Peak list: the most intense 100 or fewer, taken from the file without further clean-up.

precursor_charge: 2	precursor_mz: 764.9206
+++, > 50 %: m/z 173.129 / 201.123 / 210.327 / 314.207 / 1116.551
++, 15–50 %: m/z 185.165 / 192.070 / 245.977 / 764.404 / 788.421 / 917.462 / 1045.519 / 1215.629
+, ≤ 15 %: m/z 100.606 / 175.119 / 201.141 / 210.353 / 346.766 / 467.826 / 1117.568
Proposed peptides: {"SILVAQEAAEDVKR": "almost certain"}
Formula: C65H113N19O23
Theoretical neutral mass: 1527.8257 Da
Precursor error: +0.6 ppm
Intensity explained: 64%
Backbone bonds with an ion: 7 of 13
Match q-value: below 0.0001
Protein: Septum site-determining protein DivIVA (divIVA, P71021)
Position in protein: 70-83
Species: Bacillus subtilis
Order taken from the database: S1-I2, A8-K13
Peak labels: y1 +R 175.119, y7 788.421, y8 +E 917.462, y9 +Q 1045.519, y10 +A 1116.551, y11 +V 1215.629, b2 +SI 201.123, b3 +L 314.207, a2 173.129

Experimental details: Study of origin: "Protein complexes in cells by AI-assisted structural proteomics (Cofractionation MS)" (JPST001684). The sample analysed here came from Bacillus subtilis subsp. subtilis str. 168. Proteolysis: trypsin. Acquisition instrument: Q Exactive.